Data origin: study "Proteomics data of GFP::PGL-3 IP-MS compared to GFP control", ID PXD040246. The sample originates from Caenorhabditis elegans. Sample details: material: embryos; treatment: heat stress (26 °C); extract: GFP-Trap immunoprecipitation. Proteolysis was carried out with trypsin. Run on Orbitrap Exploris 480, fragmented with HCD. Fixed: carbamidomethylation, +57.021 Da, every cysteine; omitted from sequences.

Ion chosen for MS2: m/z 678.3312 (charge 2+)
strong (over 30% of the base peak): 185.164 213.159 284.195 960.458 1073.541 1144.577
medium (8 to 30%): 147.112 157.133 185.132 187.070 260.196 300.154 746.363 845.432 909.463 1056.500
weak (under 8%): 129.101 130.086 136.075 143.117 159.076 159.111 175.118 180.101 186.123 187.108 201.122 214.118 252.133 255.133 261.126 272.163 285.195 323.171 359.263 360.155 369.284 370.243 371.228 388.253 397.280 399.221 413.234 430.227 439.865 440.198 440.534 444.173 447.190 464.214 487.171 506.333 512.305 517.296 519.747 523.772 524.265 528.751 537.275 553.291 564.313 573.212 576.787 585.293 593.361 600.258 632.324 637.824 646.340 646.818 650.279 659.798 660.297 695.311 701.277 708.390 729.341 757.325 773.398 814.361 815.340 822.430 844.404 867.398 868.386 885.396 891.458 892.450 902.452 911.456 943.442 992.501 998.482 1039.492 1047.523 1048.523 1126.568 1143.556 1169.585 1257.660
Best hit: DALM(ox)SNDSFVIK
Estimated probability: 99%
Alternative assignments: nothing close
PTMs: oxidation on M4
Molecular formula: C58H94N14O21S
Bond coverage: 10 of 11
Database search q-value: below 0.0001
From protein: Mitotic checkpoint serine/threonine-protein kinase bub-1 (bub-1, Q21776)
Protein's organism: Caenorhabditis elegans
Residues whose order the peaks leave open: D1-A2
Labelled peaks:
909.463  y8
300.154  b3
147.112  y1
1056.500  y9
187.070  b2
260.196  y2
159.076  a2
992.501  y9-64
129.101  y1-18
130.086  y1-17
822.430  y7
593.361  y5
528.751  y9(2+)
359.263  y3
447.190  b4
506.333  y4
519.747  y9-18(2+)
891.458  y8-18
585.293  y10(2+)
708.390  y6
272.163  a3
576.787  y10-17(2+)
1169.585  y10